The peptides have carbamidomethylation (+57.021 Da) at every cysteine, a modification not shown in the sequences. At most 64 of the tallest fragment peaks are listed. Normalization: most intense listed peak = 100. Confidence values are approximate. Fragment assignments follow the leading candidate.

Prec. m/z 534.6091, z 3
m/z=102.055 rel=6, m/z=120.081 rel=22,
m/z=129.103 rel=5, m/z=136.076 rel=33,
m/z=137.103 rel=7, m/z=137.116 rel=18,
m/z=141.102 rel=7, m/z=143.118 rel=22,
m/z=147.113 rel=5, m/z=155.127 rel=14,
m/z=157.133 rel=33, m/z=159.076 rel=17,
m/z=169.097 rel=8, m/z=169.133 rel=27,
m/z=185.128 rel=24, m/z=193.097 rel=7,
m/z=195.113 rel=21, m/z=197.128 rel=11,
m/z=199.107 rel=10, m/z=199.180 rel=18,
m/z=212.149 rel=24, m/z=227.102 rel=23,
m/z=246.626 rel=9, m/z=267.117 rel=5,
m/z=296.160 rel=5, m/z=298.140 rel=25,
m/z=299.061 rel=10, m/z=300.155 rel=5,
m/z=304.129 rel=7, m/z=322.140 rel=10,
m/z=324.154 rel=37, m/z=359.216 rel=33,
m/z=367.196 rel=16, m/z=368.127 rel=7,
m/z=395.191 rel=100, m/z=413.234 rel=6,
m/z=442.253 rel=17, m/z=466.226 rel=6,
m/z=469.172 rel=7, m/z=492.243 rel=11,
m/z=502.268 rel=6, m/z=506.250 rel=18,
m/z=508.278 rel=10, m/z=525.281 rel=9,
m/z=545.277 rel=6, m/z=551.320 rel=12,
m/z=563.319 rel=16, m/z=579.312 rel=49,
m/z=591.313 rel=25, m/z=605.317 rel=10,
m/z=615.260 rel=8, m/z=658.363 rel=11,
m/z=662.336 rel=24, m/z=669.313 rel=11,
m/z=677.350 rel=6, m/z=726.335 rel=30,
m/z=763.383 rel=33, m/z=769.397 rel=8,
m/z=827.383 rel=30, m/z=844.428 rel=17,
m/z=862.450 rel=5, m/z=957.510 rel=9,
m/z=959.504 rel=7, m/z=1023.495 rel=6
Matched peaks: y1 (155.127); y2 (212.149); y3 (359.216); y4 (506.250); y5 (669.313); y6 (726.335); y7 (827.383); y9 (1023.495); b2 (185.128); b5 (508.278); b6 (579.312); y1-H2O (137.116); y4-CH4SO (442.253); y5-CH4SO (605.317); y6-CH4SO (662.336); y7-CH4SO (763.383); y8-CH4SO (862.450); y9-CH4SO (959.504); a2 (157.133); a6 (551.320); internal PEA (298.140); internal TGY-H2O (304.129); internal TGY (322.140); internal PPE (324.154); internal GYM[Oxidation] (368.127); internal APPE (395.191); internal TGYM[Oxidation] (469.172); internal PPEAP (492.243); internal PPEAPV (591.313); imm. E (102.055); imm. F (120.081); imm. Y (136.076)
Rank 1: IAPPEAPVTGYM[Oxidation]FGK[Label:13C(6)15N(2)] (0.99)
PTMs: oxidation on M12 and a heavy SILAC label on K15
Formula: C68[13C]6H112N14[15N]2O21S
Mass error: +0.3 ppm
Share of listed intensity explained: 67%
Protein match: Poly [ADP-ribose] polymerase 1 (PARP1, P09874)
Location: 879-893
Species: Homo sapiens
Order taken from the database: I1-A2, P3-E5, P7-V8

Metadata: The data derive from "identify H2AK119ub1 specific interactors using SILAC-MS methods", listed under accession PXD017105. Sample from Homo sapiens. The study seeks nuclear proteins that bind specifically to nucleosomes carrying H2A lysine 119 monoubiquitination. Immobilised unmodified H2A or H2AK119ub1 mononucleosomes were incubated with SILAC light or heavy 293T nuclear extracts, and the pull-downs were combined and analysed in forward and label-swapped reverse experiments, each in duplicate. Sample details: strain: HEK293T; material: nuclear extract pull-down; extract: mononucleosome pull-down, in-gel digest; bait: H2AK119ub1 mononucleosome and unmodified H2A mononucleosome mixed. Protease used: trypsin. Acquired on Q Exactive with HCD.